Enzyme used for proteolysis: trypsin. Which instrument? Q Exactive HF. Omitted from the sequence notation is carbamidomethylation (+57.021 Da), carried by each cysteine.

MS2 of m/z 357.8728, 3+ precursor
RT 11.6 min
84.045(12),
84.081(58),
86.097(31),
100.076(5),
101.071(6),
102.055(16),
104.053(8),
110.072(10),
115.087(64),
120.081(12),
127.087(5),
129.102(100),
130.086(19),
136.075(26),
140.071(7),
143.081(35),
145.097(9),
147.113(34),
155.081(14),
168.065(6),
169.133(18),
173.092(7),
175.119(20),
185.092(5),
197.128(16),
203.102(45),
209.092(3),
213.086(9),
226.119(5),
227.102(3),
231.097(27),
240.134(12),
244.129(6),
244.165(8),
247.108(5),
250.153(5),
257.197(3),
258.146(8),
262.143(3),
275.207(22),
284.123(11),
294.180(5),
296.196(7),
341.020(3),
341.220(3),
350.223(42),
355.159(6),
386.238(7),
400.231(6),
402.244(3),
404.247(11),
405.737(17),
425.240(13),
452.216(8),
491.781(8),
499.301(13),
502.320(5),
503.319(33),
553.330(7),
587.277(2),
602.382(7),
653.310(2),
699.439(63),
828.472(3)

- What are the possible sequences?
  AATEPVVEKK (0.99)

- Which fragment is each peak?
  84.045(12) E-H2O immonium,
84.081(58) K-NH3 immonium,
86.097(31) none,
100.076(5) none,
101.071(6) none,
102.055(16) E immonium,
104.053(8) none,
110.072(10) none,
115.087(64) a2,
120.081(12) none,
127.087(5) none,
129.102(100) y1-H2O,
130.086(19) y1-NH3,
136.075(26) none,
140.071(7) none,
143.081(35) b2,
145.097(9) none,
147.113(34) y1,
155.081(14) none,
168.065(6) none,
169.133(18) none,
173.092(7) none,
175.119(20) none,
185.092(5) none,
197.128(16) none,
203.102(45) none,
209.092(3) none,
213.086(9) none,
226.119(5) b3-H2O,
227.102(3) none,
231.097(27) none,
240.134(12) none,
244.129(6) b3,
244.165(8) none,
247.108(5) none,
250.153(5) none,
257.197(3) y2-H2O,
258.146(8) none,
262.143(3) none,
275.207(22) y2,
284.123(11) none,
294.180(5) none,
296.196(7) internal-PVV,
341.020(3) none,
341.220(3) y6-H2O(2+),
350.223(42) y6(2+),
355.159(6) b4-H2O,
386.238(7) y3-H2O,
400.231(6) none,
402.244(3) none,
404.247(11) y3,
405.737(17) y7-H2O(2+),
425.240(13) internal-EPVV,
452.216(8) b5-H2O,
491.781(8) y9-H2O(2+),
499.301(13) none,
502.320(5) none,
503.319(33) y4,
553.330(7) internal-PVVEK,
587.277(2) none,
602.382(7) y5,
653.310(2) none,
699.439(63) y6,
828.472(3) y7

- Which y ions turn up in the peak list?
  y1, y2, y3, y4, y5, y6 and y7.

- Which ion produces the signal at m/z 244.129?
  What appears at m/z 244.129 is b3, namely the first 3 residues (AAT), charge 1+.

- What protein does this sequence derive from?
  Triadin (A0A7M7QSD6), residues 285 to 294.